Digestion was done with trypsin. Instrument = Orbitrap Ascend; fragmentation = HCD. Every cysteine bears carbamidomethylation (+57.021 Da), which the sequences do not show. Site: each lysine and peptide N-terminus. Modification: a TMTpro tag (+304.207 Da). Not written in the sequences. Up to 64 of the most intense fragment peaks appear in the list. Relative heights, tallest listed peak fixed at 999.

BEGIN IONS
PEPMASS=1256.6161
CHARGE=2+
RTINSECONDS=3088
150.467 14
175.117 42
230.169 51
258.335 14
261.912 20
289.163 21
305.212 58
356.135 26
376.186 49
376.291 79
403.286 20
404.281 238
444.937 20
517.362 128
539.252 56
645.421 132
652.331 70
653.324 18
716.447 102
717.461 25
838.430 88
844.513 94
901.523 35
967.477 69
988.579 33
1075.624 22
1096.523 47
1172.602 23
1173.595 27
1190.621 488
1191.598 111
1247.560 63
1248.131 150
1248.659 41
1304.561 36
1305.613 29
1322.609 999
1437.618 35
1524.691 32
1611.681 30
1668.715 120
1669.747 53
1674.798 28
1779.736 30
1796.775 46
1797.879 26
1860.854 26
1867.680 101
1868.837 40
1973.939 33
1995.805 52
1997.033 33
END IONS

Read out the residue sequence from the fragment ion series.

Precursor m/z = 1256.6161, charge = 2+, neutral mass = 2511.218 Da.

Stepping through the y ions from the C-terminus, beginning from water plus a proton (19.018):
y1 175.117: +156.099 = R
y2 289.163: +114.046 = N
y3 376.186: +87.023 = S
y4 539.252: +163.066 = Y
y5 652.331: +113.079 = L/I
y(n) 838.430: +186.099 = a gap that could be W, or S + V
y(n) 967.477: +129.047 = E
y(n) 1096.523: +129.046 = E
y(n) 1322.609: +226.086 = a gap that could be E + P
y(n) 1437.618: +115.009 = D
y(n) 1611.681: +174.063 = perhaps S + S
y(n) 1668.715: +57.034 = G
y(n) 1796.775: +128.060 = Q
Step from the final y ion to the whole peptide (MH+): 715.45 = residues not identified by this step

b ladder from the N-terminus, baseline proton = 1.007:
b1 404.281: +403.274 = V with the terminal +304.21
b2 517.362: +113.081 = L/I
b3 645.421: +128.059 = Q
b4 716.447: +71.026 = A
b5 844.513: +128.066 = Q
b6 901.523: +57.010 = G
b(n) 1190.621: +289.098 = residues not identified by this step
b(n) 1674.798: +484.177 = residues not identified by this step

What the steps support is VLQAQG(174.063 Da)D(226.086 Da)EE(186.099 Da)LYSNR; they leave the rest open. L is written for L/I.

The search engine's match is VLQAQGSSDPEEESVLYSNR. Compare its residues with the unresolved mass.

174.063 = SS (calculated 174.064)
226.086 = PE (calculated 226.095)
186.099 = SV (calculated 186.100)
Whole peptide: calculated 2511.241 Da, measured 2511.218.

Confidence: high
Matched peaks: 175.12 -> y1, 289.16 -> y2, 305.21 -> whole tag, 376.19 -> y3, 376.29 -> a1, 404.28 -> b1, 517.36 -> b2, 539.25 -> y4, 645.42 -> b3, 652.33 -> y5, 716.45 -> b4, 838.43 -> y7, 844.51 -> b5, 901.52 -> b6, 967.48 -> y8, 988.58 -> b7, 1096.52 -> y9, 1172.60 -> b9-H2O, 1173.60 -> b9-NH3, 1190.62 -> b9, 1322.61 -> y11, 1437.62 -> y12, 1524.69 -> y13, 1611.68 -> y14, 1668.72 -> y15, 1674.80 -> b13, 1779.74 -> y16-NH3, 1796.78 -> y16